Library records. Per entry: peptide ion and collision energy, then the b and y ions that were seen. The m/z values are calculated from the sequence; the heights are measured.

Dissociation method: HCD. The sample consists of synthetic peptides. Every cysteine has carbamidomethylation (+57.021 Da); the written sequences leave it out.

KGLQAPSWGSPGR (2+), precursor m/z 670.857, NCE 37
175.119 -> I=11 [y1]
186.124 -> I=6 [b2]
232.140 -> I=5 [y2]
299.208 -> I=8 [b3]
329.193 -> I=13 [y3]
416.225 -> I=3 [y4]
422.209 -> I=3 [y8 2+]
427.266 -> I=2 [b4]
473.247 -> I=11 [y5]
498.303 -> I=7 [b5]
595.356 -> I=1 [b6]
659.326 -> I=8 [y6]
746.358 -> I=9 [y7]
843.411 -> I=100 [y8]
914.448 -> I=42 [y9]
1012.521 -> I=1 [b10]
1042.506 -> I=19 [y10]
1155.591 -> I=6 [y11]
1212.612 -> I=24 [y12]

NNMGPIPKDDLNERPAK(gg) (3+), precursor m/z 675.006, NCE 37
229.093 -> I=100 [b2]
261.156 -> I=21 [y1]
332.193 -> I=4 [y2]
360.134 -> I=24 [b3]
417.155 -> I=4 [b4]
429.246 -> I=25 [y3]
585.347 -> I=21 [y4]
650.336 -> I=29 [y10 2+]
698.863 -> I=96 [y11 2+]
714.389 -> I=22 [y5]
803.931 -> I=9 [y13 2+]
828.432 -> I=50 [y6]
832.442 -> I=9 [y14 2+]
897.962 -> I=6 [y15 2+]
941.516 -> I=37 [y7]
1056.543 -> I=29 [y8]
1171.570 -> I=66 [y9]
1299.665 -> I=17 [y10]
1396.718 -> I=90 [y11]
1509.802 -> I=4 [y12]

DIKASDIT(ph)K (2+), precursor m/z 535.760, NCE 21
147.113 -> I=7 [y1]
229.118 -> I=8 [b2]
328.127 -> I=3 [y2]
357.213 -> I=3 [b3]
421.705 -> I=47 [y7 2+]
428.250 -> I=7 [b4]
441.211 -> I=13 [y3]
478.247 -> I=100 [y8 2+]
515.282 -> I=7 [b5]
556.238 -> I=3 [y4]
630.309 -> I=24 [b6]
643.270 -> I=10 [y5]
714.307 -> I=29 [y6]
743.393 -> I=12 [b7]
842.402 -> I=21 [y7]

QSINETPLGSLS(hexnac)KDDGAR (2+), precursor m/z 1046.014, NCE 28
175.119 -> I=7 [y1]
216.098 -> I=11 [b2]
303.178 -> I=74 [y3]
329.182 -> I=14 [b3]
418.204 -> I=42 [y4]
443.225 -> I=8 [b4]
533.231 -> I=13 [y5]
572.267 -> I=15 [b5]
661.326 -> I=4 [y6]
673.315 -> I=24 [b6]
709.860 -> I=9 [y12 2+]
760.384 -> I=3 [y13 2+]
824.905 -> I=2 [y14 2+]
837.415 -> I=9 [b14 2+]
881.926 -> I=11 [y15 2+]
923.439 -> I=2 [b16 2+]
938.468 -> I=8 [y16 2+]
951.438 -> I=11 [y7]
981.984 -> I=7 [y17 2+]
1064.522 -> I=3 [y8]
1151.554 -> I=10 [y9]
1208.575 -> I=19 [y10]
1321.659 -> I=3 [y11]
1418.712 -> I=100 [y12]
1519.760 -> I=16 [y13]
1648.802 -> I=3 [y14]
1762.845 -> I=6 [y15]

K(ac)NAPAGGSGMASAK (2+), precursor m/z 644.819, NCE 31
147.113 -> I=2 [y1]
218.150 -> I=2 [y2]
285.156 -> I=52 [b2]
305.182 -> I=4 [y3]
356.193 -> I=50 [b3]
376.219 -> I=4 [y4]
467.227 -> I=15 [y11 2+]
502.745 -> I=7 [y12 2+]
507.260 -> I=3 [y5]
524.283 -> I=1 [b5]
564.281 -> I=4 [y6]
651.313 -> I=3 [y7]
708.334 -> I=6 [y8]
765.356 -> I=22 [y9]
836.393 -> I=14 [y10]
933.446 -> I=100 [y11]
1004.483 -> I=28 [y12]
1118.526 -> I=8 [y13]

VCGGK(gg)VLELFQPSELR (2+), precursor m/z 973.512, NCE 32
175.119 -> I=9 [y1]
260.106 -> I=6 [b2]
288.203 -> I=10 [y2]
601.330 -> I=67 [y5]
616.287 -> I=32 [b5]
715.356 -> I=21 [b6]
729.389 -> I=23 [y6]
828.440 -> I=12 [b7]
876.457 -> I=38 [y7]
957.482 -> I=9 [b8]
989.541 -> I=36 [y8]
1118.584 -> I=54 [y9]
1231.668 -> I=100 [y10]
1330.737 -> I=56 [y11]
1572.874 -> I=9 [y12]
1686.917 -> I=12 [y14]

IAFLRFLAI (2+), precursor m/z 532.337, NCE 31
132.102 -> I=72 [y1]
185.128 -> I=100 [b2]
203.139 -> I=59 [y2]
301.195 -> I=2 [b5 2+]
332.197 -> I=15 [b3]
374.729 -> I=4 [b6 2+]
601.382 -> I=18 [b5]
619.393 -> I=25 [y5]
732.477 -> I=29 [y6]
748.450 -> I=33 [b6]
861.535 -> I=19 [b7]
879.545 -> I=64 [y7]
932.572 -> I=10 [b8]
950.582 -> I=25 [y8]

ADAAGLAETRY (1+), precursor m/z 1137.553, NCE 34
187.071 -> I=3 [b2]
258.108 -> I=11 [b3]
329.146 -> I=4 [b4]
338.182 -> I=6 [y2]
386.167 -> I=19 [b5]
439.230 -> I=45 [y3]
499.251 -> I=15 [b6]
568.273 -> I=3 [y4]
570.288 -> I=7 [b7]
639.310 -> I=4 [y5]
699.331 -> I=3 [b8]
752.394 -> I=2 [y6]
809.415 -> I=3 [y7]
880.452 -> I=3 [y8]
951.489 -> I=100 [y9]
956.480 -> I=8 [b10]

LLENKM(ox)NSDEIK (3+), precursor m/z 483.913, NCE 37
147.113 -> I=100 [y1]
227.175 -> I=38 [b2]
260.197 -> I=85 [y2]
356.218 -> I=3 [b3]
389.239 -> I=20 [y3]
490.740 -> I=9 [y8 2+]
504.266 -> I=39 [y4]
547.761 -> I=10 [y9 2+]
591.298 -> I=52 [y5]
612.282 -> I=2 [y10 2+]
705.341 -> I=56 [y6]
745.391 -> I=2 [b6]
852.377 -> I=31 [y7]
980.472 -> I=2 [y8]
1094.515 -> I=6 [y9]
1223.557 -> I=2 [y10]

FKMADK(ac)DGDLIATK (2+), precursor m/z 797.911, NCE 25
147.113 -> I=30 [y1]
248.160 -> I=29 [y2]
276.171 -> I=59 [b2]
319.198 -> I=48 [y3]
407.211 -> I=31 [b3]
432.282 -> I=10 [y4]
545.366 -> I=10 [y5]
559.290 -> I=12 [y10 2+]
593.275 -> I=65 [b5]
660.329 -> I=14 [y12 2+]
717.414 -> I=17 [y7]
724.377 -> I=39 [y13 2+]
724.858 -> I=12 [b13 2+]
763.381 -> I=12 [b6]
832.441 -> I=12 [y8]
878.408 -> I=27 [b7]
1002.547 -> I=83 [y9]
1050.456 -> I=18 [b9]
1117.573 -> I=31 [y10]
1188.611 -> I=58 [y11]
1276.624 -> I=40 [b11]
1319.651 -> I=100 [y12]
1347.661 -> I=39 [b12]
1448.709 -> I=17 [b13]

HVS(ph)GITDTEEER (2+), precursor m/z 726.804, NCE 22
175.119 -> I=13 [y1]
237.135 -> I=100 [b2]
304.162 -> I=32 [y2]
404.133 -> I=31 [b3]
433.204 -> I=14 [y3]
574.238 -> I=62 [b5]
663.294 -> I=79 [y5]
778.321 -> I=12 [y6]
790.313 -> I=45 [b7]
879.369 -> I=77 [y7]
992.453 -> I=15 [y8]
1049.475 -> I=72 [y9]
1149.446 -> I=19 [b10]
1216.473 -> I=90 [y10]
1278.489 -> I=13 [b11]

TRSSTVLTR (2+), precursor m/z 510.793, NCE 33
175.119 -> I=88 [y1]
258.156 -> I=14 [b2]
276.167 -> I=10 [y2]
389.251 -> I=14 [y3]
460.270 -> I=15 [y8 2+]
533.268 -> I=9 [b5]
589.367 -> I=14 [y5]
632.336 -> I=37 [b6]
676.399 -> I=26 [y6]
745.420 -> I=48 [b7]
763.431 -> I=100 [y7]
846.468 -> I=25 [b8]

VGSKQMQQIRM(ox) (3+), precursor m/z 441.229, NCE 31
157.097 -> I=13 [b2]
166.053 -> I=9 [y1]
316.165 -> I=1 [b6 2+]
322.154 -> I=20 [y2]
372.224 -> I=2 [b4]
380.195 -> I=2 [b7 2+]
435.238 -> I=21 [y3]
500.283 -> I=10 [b5]
500.766 -> I=1 [b9 2+]
539.778 -> I=16 [y8 2+]
563.297 -> I=35 [y4]
583.294 -> I=20 [y9 2+]
611.805 -> I=100 [y10 2+]
631.323 -> I=6 [b6]
691.356 -> I=18 [y5]
759.382 -> I=7 [b7]
822.396 -> I=20 [y6]
887.440 -> I=6 [b8]
950.455 -> I=20 [y7]

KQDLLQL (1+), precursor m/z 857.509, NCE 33
132.102 -> I=3 [y1]
257.161 -> I=37 [b2]
260.160 -> I=21 [y2]
372.188 -> I=74 [b3]
373.245 -> I=7 [y3]
485.272 -> I=83 [b4]
598.356 -> I=100 [b5]
726.414 -> I=45 [b6]
729.414 -> I=4 [y6]